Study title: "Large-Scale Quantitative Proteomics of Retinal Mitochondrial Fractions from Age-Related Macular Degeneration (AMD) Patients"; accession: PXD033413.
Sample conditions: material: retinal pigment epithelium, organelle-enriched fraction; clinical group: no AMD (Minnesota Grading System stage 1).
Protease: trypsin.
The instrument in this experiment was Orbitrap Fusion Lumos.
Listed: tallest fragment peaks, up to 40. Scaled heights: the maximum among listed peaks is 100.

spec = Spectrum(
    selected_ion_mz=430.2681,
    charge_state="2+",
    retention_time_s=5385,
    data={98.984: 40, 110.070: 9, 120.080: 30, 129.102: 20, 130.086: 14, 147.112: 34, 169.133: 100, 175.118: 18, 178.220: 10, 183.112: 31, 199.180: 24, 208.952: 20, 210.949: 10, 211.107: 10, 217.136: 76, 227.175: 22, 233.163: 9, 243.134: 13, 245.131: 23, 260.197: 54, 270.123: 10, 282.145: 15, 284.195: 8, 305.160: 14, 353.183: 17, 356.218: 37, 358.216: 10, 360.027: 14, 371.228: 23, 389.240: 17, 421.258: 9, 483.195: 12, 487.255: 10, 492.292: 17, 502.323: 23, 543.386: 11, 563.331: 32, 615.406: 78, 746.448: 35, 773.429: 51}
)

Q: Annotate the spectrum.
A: y1-H2O+ at 129.102, y1-NH3+ at 130.086, y1+ at 147.112, a2+ at 217.136, b2+ at 245.131, y2+ at 260.197, int. LIE at 356.218, b3+ at 358.216, y3-H2O+ at 371.228, y3+ at 389.240, int. MLIE at 487.255, y4+ at 502.323, y5+ at 615.406, y6+ at 746.448

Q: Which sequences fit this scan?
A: LMLIELK (confidence 99%)